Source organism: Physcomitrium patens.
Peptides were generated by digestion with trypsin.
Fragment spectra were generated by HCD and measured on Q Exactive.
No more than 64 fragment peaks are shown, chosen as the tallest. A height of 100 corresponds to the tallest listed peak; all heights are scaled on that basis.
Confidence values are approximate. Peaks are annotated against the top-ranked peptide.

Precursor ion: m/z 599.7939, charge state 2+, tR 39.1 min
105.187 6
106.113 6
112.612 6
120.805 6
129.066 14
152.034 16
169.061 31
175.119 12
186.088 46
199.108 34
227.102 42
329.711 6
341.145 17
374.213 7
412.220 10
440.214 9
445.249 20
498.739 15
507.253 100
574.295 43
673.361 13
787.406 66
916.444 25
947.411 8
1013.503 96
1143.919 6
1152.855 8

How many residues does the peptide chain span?
11 residues long.

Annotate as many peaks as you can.
175.119: y1 | 374.213: y3 | 445.249: y4 | 574.295: y5 | 673.361: y6 | 787.406: y7 | 916.444: y8 | 1013.503: y9 | 507.253: y9++ | 186.088: b2 | 498.739: y9-NH3++ | 169.061: b2-NH3 | 199.108: int(PE-CO) | 227.102: int(PE) | 341.145: int(PEN) | 440.214: int(PENV)

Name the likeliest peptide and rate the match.
1. GQPENVEAAQR, probability 99%

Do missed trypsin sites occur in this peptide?
The peptide contains none.